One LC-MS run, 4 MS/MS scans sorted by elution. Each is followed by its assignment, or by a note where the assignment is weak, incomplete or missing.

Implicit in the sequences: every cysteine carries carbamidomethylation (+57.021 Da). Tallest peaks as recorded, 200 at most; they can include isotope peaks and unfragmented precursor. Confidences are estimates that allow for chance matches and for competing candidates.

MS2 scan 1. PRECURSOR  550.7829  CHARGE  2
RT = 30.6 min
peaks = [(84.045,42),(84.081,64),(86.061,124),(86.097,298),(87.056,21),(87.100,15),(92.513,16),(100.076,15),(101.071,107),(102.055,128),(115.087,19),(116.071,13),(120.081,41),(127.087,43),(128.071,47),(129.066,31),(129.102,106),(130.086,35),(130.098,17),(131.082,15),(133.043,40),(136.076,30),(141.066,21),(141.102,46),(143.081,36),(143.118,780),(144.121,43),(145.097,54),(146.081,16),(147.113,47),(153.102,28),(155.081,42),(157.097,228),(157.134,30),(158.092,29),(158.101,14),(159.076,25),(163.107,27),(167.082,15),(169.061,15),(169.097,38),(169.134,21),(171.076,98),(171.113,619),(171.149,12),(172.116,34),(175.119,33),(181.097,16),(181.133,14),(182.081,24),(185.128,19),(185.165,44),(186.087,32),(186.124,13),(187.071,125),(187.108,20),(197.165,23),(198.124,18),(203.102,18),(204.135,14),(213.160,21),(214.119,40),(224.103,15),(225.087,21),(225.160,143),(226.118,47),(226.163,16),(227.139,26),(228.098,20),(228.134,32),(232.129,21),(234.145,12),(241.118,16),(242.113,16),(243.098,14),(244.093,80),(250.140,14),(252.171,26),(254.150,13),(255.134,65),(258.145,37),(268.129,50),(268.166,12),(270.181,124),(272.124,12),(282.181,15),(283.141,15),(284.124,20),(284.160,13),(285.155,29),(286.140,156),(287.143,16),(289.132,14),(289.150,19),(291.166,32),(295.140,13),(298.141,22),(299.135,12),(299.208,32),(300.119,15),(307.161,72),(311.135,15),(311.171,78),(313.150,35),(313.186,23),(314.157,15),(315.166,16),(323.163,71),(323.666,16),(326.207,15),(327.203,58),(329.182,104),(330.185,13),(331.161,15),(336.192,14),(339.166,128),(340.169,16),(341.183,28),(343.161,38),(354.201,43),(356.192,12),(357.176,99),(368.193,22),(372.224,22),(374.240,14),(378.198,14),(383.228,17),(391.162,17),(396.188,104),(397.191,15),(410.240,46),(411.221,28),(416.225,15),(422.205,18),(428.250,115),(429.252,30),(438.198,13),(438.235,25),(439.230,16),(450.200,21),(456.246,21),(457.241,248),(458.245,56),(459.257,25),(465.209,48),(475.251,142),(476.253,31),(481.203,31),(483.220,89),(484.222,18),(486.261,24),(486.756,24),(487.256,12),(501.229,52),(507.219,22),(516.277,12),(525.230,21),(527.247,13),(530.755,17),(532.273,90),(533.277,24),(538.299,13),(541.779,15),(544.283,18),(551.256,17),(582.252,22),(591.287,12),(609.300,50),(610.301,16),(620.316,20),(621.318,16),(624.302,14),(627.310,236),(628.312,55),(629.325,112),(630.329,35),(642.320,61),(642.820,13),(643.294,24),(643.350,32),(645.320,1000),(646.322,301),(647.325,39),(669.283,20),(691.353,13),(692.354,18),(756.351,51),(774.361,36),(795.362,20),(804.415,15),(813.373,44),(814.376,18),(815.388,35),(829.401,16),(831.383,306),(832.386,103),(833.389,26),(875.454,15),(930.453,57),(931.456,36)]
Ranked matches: {"GLVGEP[Oxidation]GP[Oxidation]AGSK": 0.75}
Assigned peaks:
imm. E-H2O: 84.045
imm. K-NH3: 84.081
imm. L/I: 86.097
imm. L/I 13C: 87.100
int. AG-CO: 101.071
imm. E: 102.055
int. AG: 129.066
y1-H2O: 129.102
y1-NH3: 130.086
int. P[Oxidation]G-CO: 143.081
a2: 143.118
a2 13C: 144.121
y1: 147.113
b2-H2O: 153.102
int. VG: 157.097
int. VG 13C: 158.101
int. GE-CO: 159.076
int. GE-H2O: 169.061
int. P[Oxidation]G: 171.076
b2: 171.113
b2 13C: 172.116
int. LV-CO: 185.165
int. GE: 187.071
int. LV: 213.160
int. EP[Oxidation]-H2O: 225.087
y2: 234.145
int. GP[Oxidation]A: 242.113
int. EP[Oxidation]: 243.098
b3-H2O: 252.171
int. VGE-H2O: 268.129
b3: 270.181
int. P[Oxidation]GP[Oxidation]: 284.124
int. VGE: 286.140
int. VGE 13C: 287.143
y3: 291.166
int. GP[Oxidation]AG: 299.135
a4: 299.208
int. GEP[Oxidation]: 300.119
y7^2: 323.163
y7^2 13C: 323.666
b4: 327.203
a5: 428.250
a5 13C: 429.252
b5-H2O: 438.235
b5: 456.246
y5-H2O: 457.241
y5-H2O 13C: 458.245
y5: 475.251
y5 13C: 476.253
y6: 532.273
y6 13C: 533.277
precursor-H2O^2: 541.779
y7-H2O: 627.310
y7-H2O 13C: 628.312
y7: 645.320
y7 13C: 646.322
y7 13C2: 647.325
y8-H2O: 756.351
y8: 774.361
y9-H2O: 813.373
y9-H2O 13C: 814.376
y9: 831.383
y9 13C: 832.386
y9 13C2: 833.389
y10: 930.453
y10 13C: 931.456

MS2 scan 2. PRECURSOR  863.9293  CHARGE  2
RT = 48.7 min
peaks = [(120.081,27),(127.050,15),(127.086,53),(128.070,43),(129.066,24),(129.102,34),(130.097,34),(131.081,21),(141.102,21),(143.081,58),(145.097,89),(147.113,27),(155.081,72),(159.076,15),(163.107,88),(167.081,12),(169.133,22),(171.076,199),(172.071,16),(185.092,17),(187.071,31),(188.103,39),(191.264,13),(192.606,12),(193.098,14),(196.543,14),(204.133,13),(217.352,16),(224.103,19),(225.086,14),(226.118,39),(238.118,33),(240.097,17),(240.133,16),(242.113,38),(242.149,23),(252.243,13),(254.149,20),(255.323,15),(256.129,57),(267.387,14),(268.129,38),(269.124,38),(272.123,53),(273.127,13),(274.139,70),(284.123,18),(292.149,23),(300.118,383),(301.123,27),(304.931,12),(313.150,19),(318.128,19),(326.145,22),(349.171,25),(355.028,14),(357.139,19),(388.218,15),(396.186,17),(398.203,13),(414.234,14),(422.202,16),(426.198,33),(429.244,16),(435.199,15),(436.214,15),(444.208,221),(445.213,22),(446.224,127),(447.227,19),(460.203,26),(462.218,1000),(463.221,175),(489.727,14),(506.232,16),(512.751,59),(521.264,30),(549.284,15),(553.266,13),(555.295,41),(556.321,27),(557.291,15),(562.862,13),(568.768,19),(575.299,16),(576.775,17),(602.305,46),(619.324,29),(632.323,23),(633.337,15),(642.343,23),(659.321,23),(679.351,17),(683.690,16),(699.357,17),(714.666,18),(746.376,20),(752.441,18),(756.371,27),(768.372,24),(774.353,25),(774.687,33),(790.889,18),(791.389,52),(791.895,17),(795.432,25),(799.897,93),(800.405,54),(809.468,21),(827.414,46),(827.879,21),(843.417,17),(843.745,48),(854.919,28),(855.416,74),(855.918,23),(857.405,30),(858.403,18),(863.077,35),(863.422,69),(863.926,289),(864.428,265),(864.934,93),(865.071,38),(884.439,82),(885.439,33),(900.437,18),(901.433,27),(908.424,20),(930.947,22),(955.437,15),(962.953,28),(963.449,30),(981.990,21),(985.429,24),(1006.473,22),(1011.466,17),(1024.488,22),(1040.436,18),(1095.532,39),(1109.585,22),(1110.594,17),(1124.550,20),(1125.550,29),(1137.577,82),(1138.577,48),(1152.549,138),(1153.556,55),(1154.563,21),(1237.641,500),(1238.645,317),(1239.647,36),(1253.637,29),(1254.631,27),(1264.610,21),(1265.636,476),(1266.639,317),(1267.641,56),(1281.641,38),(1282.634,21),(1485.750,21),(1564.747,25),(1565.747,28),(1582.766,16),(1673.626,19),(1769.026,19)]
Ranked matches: no reliable match

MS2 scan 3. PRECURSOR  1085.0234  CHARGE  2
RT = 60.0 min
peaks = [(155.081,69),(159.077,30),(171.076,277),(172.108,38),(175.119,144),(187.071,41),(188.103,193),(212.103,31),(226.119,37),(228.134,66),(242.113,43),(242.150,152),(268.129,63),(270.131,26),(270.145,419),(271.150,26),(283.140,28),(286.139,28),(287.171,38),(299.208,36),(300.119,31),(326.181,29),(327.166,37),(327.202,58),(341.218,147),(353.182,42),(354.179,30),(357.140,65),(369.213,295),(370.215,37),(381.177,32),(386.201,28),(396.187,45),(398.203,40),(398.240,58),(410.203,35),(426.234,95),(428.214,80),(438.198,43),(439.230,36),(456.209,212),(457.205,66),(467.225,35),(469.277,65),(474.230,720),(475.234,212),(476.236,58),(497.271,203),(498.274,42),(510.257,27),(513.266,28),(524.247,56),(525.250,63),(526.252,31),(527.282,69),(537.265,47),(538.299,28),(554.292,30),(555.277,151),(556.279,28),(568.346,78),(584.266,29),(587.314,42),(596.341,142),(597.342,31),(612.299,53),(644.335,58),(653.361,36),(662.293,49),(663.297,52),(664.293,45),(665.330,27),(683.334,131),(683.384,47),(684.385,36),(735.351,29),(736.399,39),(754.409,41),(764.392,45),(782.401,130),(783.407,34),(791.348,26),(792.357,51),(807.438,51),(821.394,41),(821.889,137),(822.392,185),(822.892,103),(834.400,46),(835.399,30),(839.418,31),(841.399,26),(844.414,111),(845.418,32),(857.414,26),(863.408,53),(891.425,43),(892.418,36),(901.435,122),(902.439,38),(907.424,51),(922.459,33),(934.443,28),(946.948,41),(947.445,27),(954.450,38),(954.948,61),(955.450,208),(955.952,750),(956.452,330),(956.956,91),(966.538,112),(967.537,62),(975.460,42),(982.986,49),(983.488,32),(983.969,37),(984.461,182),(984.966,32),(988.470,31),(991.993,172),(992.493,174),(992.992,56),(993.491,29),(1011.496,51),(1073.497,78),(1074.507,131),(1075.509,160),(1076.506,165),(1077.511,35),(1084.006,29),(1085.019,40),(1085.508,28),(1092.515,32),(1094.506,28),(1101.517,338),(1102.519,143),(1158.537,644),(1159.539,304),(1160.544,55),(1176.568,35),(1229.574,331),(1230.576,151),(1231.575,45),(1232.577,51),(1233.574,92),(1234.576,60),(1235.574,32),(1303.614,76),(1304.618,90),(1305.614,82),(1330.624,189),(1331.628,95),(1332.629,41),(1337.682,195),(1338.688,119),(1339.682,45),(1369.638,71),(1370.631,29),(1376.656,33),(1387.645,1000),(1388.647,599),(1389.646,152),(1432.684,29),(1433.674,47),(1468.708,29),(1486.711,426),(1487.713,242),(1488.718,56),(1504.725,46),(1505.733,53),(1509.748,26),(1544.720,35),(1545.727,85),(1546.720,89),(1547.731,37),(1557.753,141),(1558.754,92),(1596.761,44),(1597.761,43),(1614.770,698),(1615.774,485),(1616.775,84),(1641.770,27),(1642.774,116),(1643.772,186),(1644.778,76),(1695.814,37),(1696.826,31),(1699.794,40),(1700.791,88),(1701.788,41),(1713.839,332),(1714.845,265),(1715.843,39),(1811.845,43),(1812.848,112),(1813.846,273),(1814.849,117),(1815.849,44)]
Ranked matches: {"GEP[Oxidation]GVVGAVGTAGP[Oxidation]SGP[Oxidation]SGLP[Oxidation]GER": 0.75}
Assigned peaks:
a2: 159.077
int. P[Oxidation]G: 171.076
y1: 175.119
b2: 187.071
int. VGA: 228.134
int. AGP[Oxidation]: 242.113
int. P[Oxidation]GV: 270.145
int. P[Oxidation]GV 13C: 271.150
b3: 300.119
int. VVGA: 327.202
b4: 357.140
int. P[Oxidation]GVV: 369.213
int. P[Oxidation]GVV 13C: 370.215
int. P[Oxidation]GVVG: 426.234
a5: 428.214
b5-H2O: 438.198
b5: 456.209
y4-NH3: 457.205
y4: 474.230
y4 13C: 475.234
y4 13C2: 476.236
int. P[Oxidation]GVVGA: 497.271
int. P[Oxidation]GVVGA 13C: 498.274
a6: 527.282
b6-H2O: 537.265
b6: 555.277
b6 13C: 556.279
y5: 587.314
b7: 612.299
y6: 644.335
b8-H2O: 665.330
b8: 683.334
y16-NH3^2: 735.351
a9: 754.409
b9-H2O: 764.392
b9: 782.401
b9 13C: 783.407
b10: 839.418
y8: 844.414
y8 13C: 845.418
y9: 901.435
y9 13C: 902.439
b11-H2O: 922.459
y22-H2O^2: 982.986
y22-H2O^2 13C: 983.488
y10: 988.470
y22^2: 991.993
y22^2 13C: 992.493
y22^2 13C2: 992.992
y22^2 13C3: 993.491
precursor-NH3^2: 1076.506
precursor^2: 1085.019
y11: 1101.517
y11 13C: 1102.519
y12: 1158.537
y12 13C: 1159.539
y12 13C2: 1160.544
y13: 1229.574
y13 13C: 1230.576
y13 13C2: 1231.575
y13 13C3: 1232.577
y14: 1330.624
y14 13C: 1331.628
y14 13C2: 1332.629
y15-H2O: 1369.638
y15-H2O 13C: 1370.631
y15: 1387.645
y15 13C: 1388.647
y15 13C2: 1389.646
y16-H2O: 1468.708
y16: 1486.711
y16 13C: 1487.713
y16 13C2: 1488.718
y17: 1557.753
y17 13C: 1558.754
y18-H2O: 1596.761
y18-H2O 13C: 1597.761
y18: 1614.770
y18 13C: 1615.774
y18 13C2: 1616.775
b20: 1695.814
b20 13C: 1696.826
y19: 1713.839
y19 13C: 1714.845
y19 13C2: 1715.843

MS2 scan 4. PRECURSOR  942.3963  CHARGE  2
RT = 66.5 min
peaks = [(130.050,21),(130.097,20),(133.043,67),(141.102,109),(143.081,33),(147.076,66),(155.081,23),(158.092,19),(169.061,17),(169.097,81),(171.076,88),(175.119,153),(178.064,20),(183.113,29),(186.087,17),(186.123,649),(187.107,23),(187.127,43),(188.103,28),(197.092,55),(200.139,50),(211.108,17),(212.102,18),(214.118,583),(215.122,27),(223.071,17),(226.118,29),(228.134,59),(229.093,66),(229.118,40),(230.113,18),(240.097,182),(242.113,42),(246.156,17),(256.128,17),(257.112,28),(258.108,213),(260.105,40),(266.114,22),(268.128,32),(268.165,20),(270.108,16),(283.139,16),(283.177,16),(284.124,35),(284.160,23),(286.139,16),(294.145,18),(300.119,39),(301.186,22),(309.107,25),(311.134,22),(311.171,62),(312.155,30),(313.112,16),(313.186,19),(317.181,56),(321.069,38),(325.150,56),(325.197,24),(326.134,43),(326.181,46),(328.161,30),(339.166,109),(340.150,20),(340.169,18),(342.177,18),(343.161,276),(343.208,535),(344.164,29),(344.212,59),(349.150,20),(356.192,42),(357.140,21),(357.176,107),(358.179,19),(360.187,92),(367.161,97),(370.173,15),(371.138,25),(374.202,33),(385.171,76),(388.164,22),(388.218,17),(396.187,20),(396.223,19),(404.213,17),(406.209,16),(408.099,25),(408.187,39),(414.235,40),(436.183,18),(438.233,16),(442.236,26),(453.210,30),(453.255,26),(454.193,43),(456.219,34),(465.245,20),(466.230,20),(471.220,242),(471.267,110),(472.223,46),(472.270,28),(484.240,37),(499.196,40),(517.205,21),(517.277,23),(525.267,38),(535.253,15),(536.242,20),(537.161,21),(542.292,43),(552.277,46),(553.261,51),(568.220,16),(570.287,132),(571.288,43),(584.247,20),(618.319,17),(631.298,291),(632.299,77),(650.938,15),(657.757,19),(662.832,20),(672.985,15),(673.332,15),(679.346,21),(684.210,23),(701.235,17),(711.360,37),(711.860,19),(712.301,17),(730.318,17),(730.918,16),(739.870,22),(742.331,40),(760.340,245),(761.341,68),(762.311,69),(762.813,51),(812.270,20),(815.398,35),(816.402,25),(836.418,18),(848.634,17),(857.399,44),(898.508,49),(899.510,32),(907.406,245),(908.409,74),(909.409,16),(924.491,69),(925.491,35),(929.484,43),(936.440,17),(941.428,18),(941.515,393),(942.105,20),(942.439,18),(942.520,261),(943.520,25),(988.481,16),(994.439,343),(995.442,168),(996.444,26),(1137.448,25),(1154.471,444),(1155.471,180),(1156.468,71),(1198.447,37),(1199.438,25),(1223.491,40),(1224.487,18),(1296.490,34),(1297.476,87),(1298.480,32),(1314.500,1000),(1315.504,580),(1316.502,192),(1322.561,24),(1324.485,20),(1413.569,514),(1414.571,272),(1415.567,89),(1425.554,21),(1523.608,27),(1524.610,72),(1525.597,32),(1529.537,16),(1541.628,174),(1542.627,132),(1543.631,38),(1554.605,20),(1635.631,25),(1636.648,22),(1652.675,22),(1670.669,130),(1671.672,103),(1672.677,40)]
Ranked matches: {"NVEQVCCSFECQPAR": 0.99}
Calculated monoisotopic mass: 1882.7760 Da | Share of listed intensity explained: 74%
Assigned peaks:
imm. C(cam): 133.043
int. PA-CO: 141.102
y1-NH3: 158.092
int. PA: 169.097
y1: 175.119
a2: 186.123
a2 13C: 187.127
b2-NH3: 197.092
int. QV-CO: 200.139
int. VE-H2O: 211.108
b2: 214.118
b2 13C: 215.122
int. QP: 226.118
int. QV: 228.134
int. VE: 229.118
int. EQ-CO: 230.113
int. EQ-H2O: 240.097
y2: 246.156
int. EQ: 258.108
int. VC: 260.105
int. CC: 321.069
b3-H2O: 325.150
y3-H2O: 325.197
b3-NH3: 326.134
y3-NH3: 326.181
int. VEQ-H2O: 339.166
int. VEQ-H2O 13C: 340.169
b3: 343.161
y3: 343.208
b3 13C: 344.164
y3 13C: 344.212
int. VEQ: 357.176
int. VEQ 13C: 358.179
int. QVC: 388.164
int. CCS: 408.099
b4-H2O: 453.210
y4-H2O: 453.255
b4-NH3: 454.193
b4: 471.220
y4: 471.267
b4 13C: 472.223
y4 13C: 472.270
int. EQVC: 517.205
a5: 542.292
b5-H2O: 552.277
b5-NH3: 553.261
b5: 570.287
b5 13C: 571.288
y5: 631.298
y5 13C: 632.299
y10^2: 657.757
b6-H2O: 712.301
b6: 730.318
y6-H2O: 742.331
y6: 760.340
y6 13C: 761.341
y12-H2O^2: 762.311
y12-H2O^2 13C: 762.813
y7: 907.406
y7 13C: 908.409
y7 13C2: 909.409
y8: 994.439
y8 13C: 995.442
y8 13C2: 996.444
y9-NH3: 1137.448
y9: 1154.471
y9 13C: 1155.471
y9 13C2: 1156.468
y10-H2O: 1296.490
y10-NH3: 1297.476
y10-NH3 13C: 1298.480
y10: 1314.500
y10 13C: 1315.504
y10 13C2: 1316.502
y11: 1413.569
y11 13C: 1414.571
y11 13C2: 1415.567
y12-H2O: 1523.608
y12-NH3: 1524.610
y12: 1541.628
y12 13C: 1542.627
y12 13C2: 1543.631
y13: 1670.669
y13 13C: 1671.672
y13 13C2: 1672.677

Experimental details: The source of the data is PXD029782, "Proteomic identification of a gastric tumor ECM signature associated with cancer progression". Species of origin: Homo sapiens. Sample details: material: normal distant gastric mucosa ECM (decellularized); clinical group: gastric adenocarcinoma patient. Proteins were cut into peptides with trypsin. The fragmentation method was HCD, and the measurements were made on Q Exactive.